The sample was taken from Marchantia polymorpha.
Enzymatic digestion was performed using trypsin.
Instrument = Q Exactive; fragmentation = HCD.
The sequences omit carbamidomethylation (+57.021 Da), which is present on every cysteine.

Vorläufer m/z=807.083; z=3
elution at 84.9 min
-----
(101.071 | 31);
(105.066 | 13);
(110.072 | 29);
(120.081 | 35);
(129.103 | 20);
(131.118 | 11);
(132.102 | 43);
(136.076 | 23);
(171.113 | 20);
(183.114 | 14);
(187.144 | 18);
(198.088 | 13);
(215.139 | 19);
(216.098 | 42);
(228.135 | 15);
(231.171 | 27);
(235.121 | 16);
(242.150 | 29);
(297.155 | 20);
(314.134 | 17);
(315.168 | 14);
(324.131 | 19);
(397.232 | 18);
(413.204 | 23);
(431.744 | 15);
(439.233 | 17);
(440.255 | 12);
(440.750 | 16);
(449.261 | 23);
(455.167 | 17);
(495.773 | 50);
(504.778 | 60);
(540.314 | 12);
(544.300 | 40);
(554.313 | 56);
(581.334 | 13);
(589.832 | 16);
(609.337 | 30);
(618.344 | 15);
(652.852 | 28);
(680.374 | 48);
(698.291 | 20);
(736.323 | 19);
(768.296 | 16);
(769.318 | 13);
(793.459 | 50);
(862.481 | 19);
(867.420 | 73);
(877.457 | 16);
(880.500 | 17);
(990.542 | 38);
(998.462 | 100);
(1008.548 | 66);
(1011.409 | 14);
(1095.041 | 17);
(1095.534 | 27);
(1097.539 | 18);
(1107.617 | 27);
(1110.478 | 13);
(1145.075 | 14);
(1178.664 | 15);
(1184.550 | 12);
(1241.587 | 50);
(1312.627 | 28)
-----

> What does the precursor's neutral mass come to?
Using (m/z − 1.00728) × 3, the mass is 2418.227 Da.

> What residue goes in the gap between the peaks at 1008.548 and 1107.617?
Gap: 99.069 | Match: valine (V) | Residue mass: 99.068

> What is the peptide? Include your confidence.
- TLSHGLALSQVAGSVMGEHPSEVL, 99%

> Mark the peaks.
101.071 (imm Q) | 110.072 (imm H) | 132.102 (y1) | 171.113 (internal-GL) | 187.144 (a2) | 198.088 (internal-SQ-18) | 215.139 (b2) | 216.098 (internal-SQ) | 228.135 (internal-QV) | 231.171 (y2) | 235.121 (internal-HP) | 242.150 (internal-GLA) | 297.155 (internal-SQV-18) | 314.134 (internal-PSE) | 315.168 (internal-SQV) | 324.131 (internal-GEH) | 397.232 (b8(2+)) | 413.204 (internal-PSEV) | 431.744 (b9-18(2+)) | 439.233 (b4) | 440.750 (b9(2+)) | 495.773 (b10-18(2+)) | 504.778 (b10(2+)) | 544.300 (y5) | 554.313 (b11(2+)) | 589.832 (b12(2+)) | 609.337 (b6) | 618.344 (b13(2+)) | 652.852 (b14-18(2+)) | 680.374 (b7) | 793.459 (b8) | 862.481 (b9-18) | 867.420 (y8) | 990.542 (b10-18) | 998.462 (y9) | 1008.548 (b10) | 1095.041 (b22(2+)) | 1095.534 (b22(2+)+i) | 1097.539 (y10) | 1107.617 (b11) | 1178.664 (b12) | 1241.587 (y12) | 1312.627 (y13)

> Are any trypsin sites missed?
Zero missed sites.

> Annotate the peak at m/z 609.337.
The peak at m/z 609.337 belongs to b6, i.e. the first 6 residues (TLSHGL), charge 1+.